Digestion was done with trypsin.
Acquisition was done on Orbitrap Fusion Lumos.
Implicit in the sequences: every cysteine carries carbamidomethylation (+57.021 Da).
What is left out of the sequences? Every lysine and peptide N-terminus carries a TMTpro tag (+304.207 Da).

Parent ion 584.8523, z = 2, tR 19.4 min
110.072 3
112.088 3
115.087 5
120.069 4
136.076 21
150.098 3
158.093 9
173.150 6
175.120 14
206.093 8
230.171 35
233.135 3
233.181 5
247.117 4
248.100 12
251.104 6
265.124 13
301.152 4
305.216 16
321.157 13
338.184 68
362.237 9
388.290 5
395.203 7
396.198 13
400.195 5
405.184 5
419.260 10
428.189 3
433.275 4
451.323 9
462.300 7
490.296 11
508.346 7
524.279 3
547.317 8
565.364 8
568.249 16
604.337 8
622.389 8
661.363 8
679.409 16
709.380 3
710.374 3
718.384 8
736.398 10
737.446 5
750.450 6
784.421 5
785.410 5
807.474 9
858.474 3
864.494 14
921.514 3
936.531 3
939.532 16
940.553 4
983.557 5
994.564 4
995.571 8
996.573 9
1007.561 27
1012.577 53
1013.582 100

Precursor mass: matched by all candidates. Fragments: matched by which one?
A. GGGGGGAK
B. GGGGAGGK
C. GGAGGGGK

Answer: C
Count the b and y ions that match: 6 for A, 10 for B and 14 for C.

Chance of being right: 99%
Peaks accounted for:
- 679.409: y5
- 305.216: tag ion
- 490.296: b3
- 419.260: b2
- 362.237: b1
- 451.323: y1
- 807.474: y7
- 604.337: b5
- 565.364: y3
- 661.363: b6
- 547.317: b4
- 718.384: b7
- 622.389: y4
- 508.346: y2
- 462.300: a3
- 750.450: y6